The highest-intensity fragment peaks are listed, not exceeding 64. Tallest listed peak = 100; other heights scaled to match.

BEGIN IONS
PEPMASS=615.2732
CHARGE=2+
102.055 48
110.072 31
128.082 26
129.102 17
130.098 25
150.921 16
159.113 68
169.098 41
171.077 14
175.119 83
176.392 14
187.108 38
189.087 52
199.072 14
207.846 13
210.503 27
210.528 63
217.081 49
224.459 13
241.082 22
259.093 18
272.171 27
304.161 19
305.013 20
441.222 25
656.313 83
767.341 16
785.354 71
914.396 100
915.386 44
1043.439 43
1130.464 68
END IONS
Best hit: VSEEETNHER
Confidence in the match: 99%
Formula: C48H76N16O22 | Calculated monoisotopic mass: 1228.5320 Da | Precursor mass error: -0.1 ppm | Explained intensity: 74% | Bonds covered: 8 of 9 | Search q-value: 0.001 | Precursor neutral mass: 1228.532 Da | Cleavage: one end was not made by the enzyme | Order not fixed by the main ion series: T6-N7
Peak labels: 175.119 y1, 304.161 y2, 441.222 y3, 656.313 y5, 785.354 y6, 914.396 y7, 1043.439 y8, 1130.464 y9, 187.108 b2, 767.341 y6-18, 169.098 b2-18, 159.113 a2, 189.087 internal SE-28, 199.072 internal SE-18, 217.081 internal SE, 241.082 internal EE-18, 259.093 internal EE, 102.055 immonium E, 110.072 immonium H

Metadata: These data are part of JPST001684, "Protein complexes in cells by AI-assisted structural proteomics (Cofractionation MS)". The sample was sourced from Bacillus subtilis subsp. subtilis str. 168. The sample: strain: 168. The digest was prepared with trypsin. MS/MS acquired on Q Exactive.